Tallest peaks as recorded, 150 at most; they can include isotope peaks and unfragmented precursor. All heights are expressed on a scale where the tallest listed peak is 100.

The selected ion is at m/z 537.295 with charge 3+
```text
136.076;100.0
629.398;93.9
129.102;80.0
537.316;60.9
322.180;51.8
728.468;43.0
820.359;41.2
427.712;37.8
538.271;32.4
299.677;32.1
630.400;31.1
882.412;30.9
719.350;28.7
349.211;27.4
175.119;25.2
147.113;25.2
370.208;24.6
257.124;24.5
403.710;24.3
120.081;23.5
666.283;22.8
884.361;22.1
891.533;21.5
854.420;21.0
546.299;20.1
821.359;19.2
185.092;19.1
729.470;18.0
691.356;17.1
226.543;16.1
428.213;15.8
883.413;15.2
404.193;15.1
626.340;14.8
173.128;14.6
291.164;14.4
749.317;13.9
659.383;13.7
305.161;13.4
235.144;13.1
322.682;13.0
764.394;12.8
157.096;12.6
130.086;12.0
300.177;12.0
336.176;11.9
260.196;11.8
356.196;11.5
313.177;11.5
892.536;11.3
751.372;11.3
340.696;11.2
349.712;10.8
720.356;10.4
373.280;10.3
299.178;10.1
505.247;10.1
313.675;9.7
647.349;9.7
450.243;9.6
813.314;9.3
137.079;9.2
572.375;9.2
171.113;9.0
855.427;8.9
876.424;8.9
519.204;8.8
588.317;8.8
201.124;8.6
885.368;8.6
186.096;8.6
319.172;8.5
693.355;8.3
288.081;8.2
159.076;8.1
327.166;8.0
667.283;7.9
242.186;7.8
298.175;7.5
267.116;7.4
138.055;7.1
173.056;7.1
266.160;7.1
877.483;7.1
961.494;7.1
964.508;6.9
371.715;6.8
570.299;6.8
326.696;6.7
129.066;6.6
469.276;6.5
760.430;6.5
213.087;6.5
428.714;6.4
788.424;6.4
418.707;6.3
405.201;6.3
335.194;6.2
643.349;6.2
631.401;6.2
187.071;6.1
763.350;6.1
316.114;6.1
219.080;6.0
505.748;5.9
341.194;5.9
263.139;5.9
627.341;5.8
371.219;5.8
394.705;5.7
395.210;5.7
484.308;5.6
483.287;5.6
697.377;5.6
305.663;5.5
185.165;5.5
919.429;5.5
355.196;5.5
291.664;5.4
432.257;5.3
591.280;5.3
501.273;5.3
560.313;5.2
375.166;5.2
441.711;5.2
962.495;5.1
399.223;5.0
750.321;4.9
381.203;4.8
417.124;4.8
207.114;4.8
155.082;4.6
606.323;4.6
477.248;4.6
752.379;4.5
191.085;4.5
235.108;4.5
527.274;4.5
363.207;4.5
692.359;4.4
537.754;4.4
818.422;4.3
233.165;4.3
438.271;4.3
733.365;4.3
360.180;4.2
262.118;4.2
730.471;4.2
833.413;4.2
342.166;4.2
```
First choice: RKESSMYVGAQLLK (99%)
Modifications: none | Molecular formula: C70H120N20O21S | Calculated mass: 1608.8658 Da | Share of listed intensity explained: 38% | Backbone bonds with an ion: 9 of 13 | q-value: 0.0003 | From protein: Phosphate acyltransferase (plsX, H9UCB5) | Location: 80-93 | Measured neutral mass: 1608.863 Da | Order not fixed by the main ion series: R1-S4, A10-Q11
Peaks accounted for:
129.102,y1-18
130.086,y1-17
136.076,imm Y
137.079,imm Y+i
147.113,y1
242.186,y2-18
257.124,int GAQ
260.196,y2
360.180,b6^2
370.208,int GAQL
373.280,y3
441.711,b7^2
484.308,y4-17
501.273,b4
546.299,y10-18^2
560.313,a5
570.299,b5-18
572.375,y5
588.317,b5
629.398,y6
630.400,y6+i
631.401,y6+2i
691.356,a6
692.359,a6+i
719.350,b6
720.356,b6+i
728.468,y7
729.470,y7+i
730.471,y7+2i
854.420,a7
855.427,a7+i
882.412,b7
883.413,b7+i
891.533,y8
892.536,y8+i
Looks chimeric with: DGDEINLGSR (2+), giving b2 173.056, y1 175.119, b3 288.081, y3 319.172, b4 417.124, y4 432.257, y6 659.383, y7 788.424

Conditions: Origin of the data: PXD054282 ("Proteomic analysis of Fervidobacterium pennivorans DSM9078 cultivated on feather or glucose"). Biological source: Fervidobacterium pennivorans DSM 9078. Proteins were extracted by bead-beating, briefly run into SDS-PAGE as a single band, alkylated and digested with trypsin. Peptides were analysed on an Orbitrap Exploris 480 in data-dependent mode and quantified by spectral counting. Sample conditions: strain: DSM 9078; genome: CP003260. The digest was prepared with trypsin. For these measurements the instrument was Orbitrap Exploris 480.